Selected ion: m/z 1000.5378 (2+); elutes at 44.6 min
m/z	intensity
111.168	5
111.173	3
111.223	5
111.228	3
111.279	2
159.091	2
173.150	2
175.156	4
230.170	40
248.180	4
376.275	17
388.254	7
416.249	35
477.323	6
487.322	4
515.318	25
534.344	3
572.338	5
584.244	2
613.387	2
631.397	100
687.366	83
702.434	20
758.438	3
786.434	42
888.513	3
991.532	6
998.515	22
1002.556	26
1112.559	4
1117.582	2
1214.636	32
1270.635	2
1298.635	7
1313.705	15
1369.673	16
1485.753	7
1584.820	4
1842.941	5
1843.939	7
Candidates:
1. [+229.1629]-WVGDVPDGGWAPGTK[+229.1629]	99%
Precursor error: +2.1 ppm
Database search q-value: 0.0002
From protein: Formate dehydrogenase-N subunit alpha (fdnG, A0A6P1ZH23)
Residues: 798-812
Observed mass: 1999.061 Da
Order not shown by the fragments: none
Fragment assignments:
| m/z | ion |
|---|---|
| 631.40 | y4 |
| 687.37 | b4 |
| 786.43 | b5 |
| 230.17 | intact tag |
| 416.25 | b1 |
| 1214.64 | y10 |
| 1002.56 | y8 |
| 515.32 | b2 |
| 998.52 | b7 |
| 702.43 | y5 |
| 376.28 | y1 |
| 1369.67 | b11 |
| 1313.71 | y11 |
| 388.25 | a1 |
| 1485.75 | y13 |
| 1298.64 | b10 |
| 991.53 | precursor-H2O++ |
| 477.32 | y2 |
| 572.34 | b3 |
| 1584.82 | y14 |
| 487.32 | a2 |
| 1112.56 | b9 |
| 888.51 | y6 |
| 758.44 | a5 |
| 534.34 | y3 |
| 159.09 | Imm-W |
| 1270.64 | a10 |
| 613.39 | y4-H2O |
| 1117.58 | y9 |
| 584.24 | PDGGWA internal |

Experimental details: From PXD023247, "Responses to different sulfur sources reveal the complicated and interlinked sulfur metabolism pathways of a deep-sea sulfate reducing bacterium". The sample material stems from Oceanidesulfovibrio marinus. Sample details: run type: fraction series; strain: CS1; material: cells. The sample was digested using trypsin. Fragmentation was carried out by HCD, with Q Exactive Plus as the instrument.